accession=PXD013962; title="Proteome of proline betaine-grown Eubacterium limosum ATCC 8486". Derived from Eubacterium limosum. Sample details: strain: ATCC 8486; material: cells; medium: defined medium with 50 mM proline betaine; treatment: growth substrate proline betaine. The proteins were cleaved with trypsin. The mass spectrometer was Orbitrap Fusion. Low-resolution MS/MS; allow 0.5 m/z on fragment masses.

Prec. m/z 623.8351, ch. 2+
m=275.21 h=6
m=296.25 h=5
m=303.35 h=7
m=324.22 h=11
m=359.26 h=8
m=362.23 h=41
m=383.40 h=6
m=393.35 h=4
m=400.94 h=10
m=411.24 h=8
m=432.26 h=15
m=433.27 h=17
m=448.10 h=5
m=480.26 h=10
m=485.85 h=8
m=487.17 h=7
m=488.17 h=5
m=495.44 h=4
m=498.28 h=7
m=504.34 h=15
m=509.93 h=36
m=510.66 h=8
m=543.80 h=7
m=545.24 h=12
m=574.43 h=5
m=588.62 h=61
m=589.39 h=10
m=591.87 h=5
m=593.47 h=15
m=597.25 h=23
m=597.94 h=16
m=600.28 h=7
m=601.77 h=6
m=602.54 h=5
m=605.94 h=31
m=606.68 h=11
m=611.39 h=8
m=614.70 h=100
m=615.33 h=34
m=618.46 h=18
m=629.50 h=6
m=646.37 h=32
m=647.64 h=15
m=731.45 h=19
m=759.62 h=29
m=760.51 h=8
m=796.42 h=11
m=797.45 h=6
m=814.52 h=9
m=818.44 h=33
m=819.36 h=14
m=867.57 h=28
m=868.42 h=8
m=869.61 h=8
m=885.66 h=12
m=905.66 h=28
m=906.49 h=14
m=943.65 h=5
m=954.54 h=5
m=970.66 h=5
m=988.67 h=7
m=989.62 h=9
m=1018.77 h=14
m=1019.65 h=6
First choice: EVLSSLNAASQK, probability 99%
Modified residues: none; Chemical formula: C52H91N15O20; Mass error: -0.7 ppm; Explained intensity: 50%; Residues whose order the peaks leave open: E1-V2, Q11-K12
Fragment annotation:
275.21 → y2
362.23 → y3
433.27 → y4
504.34 → y5
618.46 → y6
731.45 → y7
818.44 → y8
905.66 → y9
1018.77 → y10
509.93 → y10^2
629.50 → b6
814.52 → b8
885.66 → b9
600.28 → y6-18
324.22 → b3-18
411.24 → b4-18
498.28 → b5-18
611.39 → b6-18
796.42 → b8-18
867.57 → b9-18
954.54 → b10-18
614.70 → prec-18^2
819.36 → y8+i
906.49 → y9+i
1019.65 → y10+i